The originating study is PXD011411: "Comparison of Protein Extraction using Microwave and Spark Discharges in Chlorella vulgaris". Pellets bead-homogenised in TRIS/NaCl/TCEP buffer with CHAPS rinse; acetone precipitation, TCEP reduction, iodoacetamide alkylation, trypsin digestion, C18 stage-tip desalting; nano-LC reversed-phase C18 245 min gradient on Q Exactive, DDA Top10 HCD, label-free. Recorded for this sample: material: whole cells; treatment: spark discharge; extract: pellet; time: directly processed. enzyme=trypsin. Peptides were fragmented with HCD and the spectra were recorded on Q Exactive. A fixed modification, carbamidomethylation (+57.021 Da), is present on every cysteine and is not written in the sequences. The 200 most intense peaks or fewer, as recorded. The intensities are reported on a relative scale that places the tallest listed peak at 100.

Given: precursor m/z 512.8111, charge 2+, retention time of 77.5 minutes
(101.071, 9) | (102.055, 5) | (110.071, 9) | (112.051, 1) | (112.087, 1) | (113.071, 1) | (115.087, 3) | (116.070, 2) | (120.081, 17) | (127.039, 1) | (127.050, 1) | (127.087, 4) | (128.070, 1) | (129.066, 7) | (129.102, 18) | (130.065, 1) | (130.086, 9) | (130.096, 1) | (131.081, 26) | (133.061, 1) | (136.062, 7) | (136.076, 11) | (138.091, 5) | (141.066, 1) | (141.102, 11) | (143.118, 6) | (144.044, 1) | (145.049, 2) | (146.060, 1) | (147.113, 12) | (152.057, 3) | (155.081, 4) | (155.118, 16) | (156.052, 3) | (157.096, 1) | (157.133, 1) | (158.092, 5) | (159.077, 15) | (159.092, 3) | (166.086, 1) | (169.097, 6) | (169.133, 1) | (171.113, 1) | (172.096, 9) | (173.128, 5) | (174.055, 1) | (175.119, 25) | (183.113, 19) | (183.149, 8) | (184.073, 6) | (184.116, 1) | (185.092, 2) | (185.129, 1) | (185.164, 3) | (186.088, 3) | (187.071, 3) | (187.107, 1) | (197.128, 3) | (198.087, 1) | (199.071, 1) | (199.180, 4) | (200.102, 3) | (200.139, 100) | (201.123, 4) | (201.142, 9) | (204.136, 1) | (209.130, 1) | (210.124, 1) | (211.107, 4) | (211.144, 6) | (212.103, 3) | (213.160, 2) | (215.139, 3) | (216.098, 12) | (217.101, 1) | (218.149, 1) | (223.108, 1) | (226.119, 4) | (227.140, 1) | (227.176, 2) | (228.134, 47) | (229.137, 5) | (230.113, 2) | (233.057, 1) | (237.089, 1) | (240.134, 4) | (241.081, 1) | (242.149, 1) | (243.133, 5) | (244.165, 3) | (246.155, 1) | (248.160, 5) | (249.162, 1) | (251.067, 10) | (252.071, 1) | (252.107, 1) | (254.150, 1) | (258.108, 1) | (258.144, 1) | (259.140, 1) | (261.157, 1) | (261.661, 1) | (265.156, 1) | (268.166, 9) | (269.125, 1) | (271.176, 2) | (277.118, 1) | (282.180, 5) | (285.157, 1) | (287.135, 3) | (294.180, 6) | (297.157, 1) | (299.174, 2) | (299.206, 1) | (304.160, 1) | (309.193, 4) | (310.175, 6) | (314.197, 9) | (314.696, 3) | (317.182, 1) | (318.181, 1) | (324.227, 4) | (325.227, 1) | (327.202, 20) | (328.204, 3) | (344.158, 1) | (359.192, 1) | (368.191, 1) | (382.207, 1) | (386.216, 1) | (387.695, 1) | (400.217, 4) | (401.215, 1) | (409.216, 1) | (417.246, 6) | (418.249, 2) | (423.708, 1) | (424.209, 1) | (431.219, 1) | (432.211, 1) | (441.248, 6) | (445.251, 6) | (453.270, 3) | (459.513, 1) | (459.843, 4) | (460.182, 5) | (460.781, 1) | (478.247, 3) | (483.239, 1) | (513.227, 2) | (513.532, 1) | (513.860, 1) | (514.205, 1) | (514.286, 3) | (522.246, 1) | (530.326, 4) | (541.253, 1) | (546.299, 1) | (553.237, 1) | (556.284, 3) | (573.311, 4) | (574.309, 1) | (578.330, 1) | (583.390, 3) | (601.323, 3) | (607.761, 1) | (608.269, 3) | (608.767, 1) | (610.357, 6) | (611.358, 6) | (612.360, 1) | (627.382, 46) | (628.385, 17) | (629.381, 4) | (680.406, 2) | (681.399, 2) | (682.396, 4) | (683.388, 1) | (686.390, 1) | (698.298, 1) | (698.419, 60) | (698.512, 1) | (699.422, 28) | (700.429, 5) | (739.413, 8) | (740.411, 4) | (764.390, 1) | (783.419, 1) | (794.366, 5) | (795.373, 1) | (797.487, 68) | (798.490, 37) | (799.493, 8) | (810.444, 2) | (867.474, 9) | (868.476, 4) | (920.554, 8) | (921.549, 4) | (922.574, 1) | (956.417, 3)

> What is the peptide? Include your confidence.
NLVAPILER (confidence 0.99)

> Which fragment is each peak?
102.055: Imm-E | 112.087: Imm-R-NH3 | 141.102: int(AP-CO) | 143.118: int(VA-CO) | 158.092: y1-NH3 | 169.097: int(AP) | 171.113: int(VA) | 175.119: y1 | 183.149: int(PI-CO) | 185.164: int(LV-CO) | 199.180: int(IL-CO) | 200.139: a2 | 201.142: a2 M+1 | 210.124: b2-H2O | 211.107: b2-NH3 | 211.144: int(PI) | 213.160: int(LV) | 215.139: int(LE-CO) | 227.176: int(IL) | 228.134: b2 | 229.137: b2 M+1 | 243.133: int(LE) | 268.166: int(VAP) | 282.180: int(API) | 287.135: y2-NH3 | 299.206: a3 | 304.160: y2 | 309.193: b3-H2O | 310.175: b3-NH3 | 314.197: y5 2+ | 314.696: y5 2+ M+1 | 324.227: int(PIL) | 325.227: int(PIL) M+1 | 327.202: b3 | 328.204: b3 M+1 | 400.217: y3-NH3 | 417.246: y3 | 418.249: y3 M+1 | 453.270: int(PILE) | 530.326: y4 | 610.357: y5-NH3 | 627.382: y5 | 628.385: y5 M+1 | 680.406: y6-H2O | 681.399: y6-NH3 | 698.419: y6 | 699.422: y6 M+1 | 700.429: y6 M+2 | 797.487: y7 | 798.490: y7 M+1 | 799.493: y7 M+2

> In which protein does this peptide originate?
Nucleoside diphosphate kinase (D9Q98_001017, A0A9D4Z1R2), residues 16 to 24.

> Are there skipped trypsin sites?
No site was missed.

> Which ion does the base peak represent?
The peak at m/z 200.139 is the ion a2, which here means the first 2 residues (NL), charge 1+, minus CO.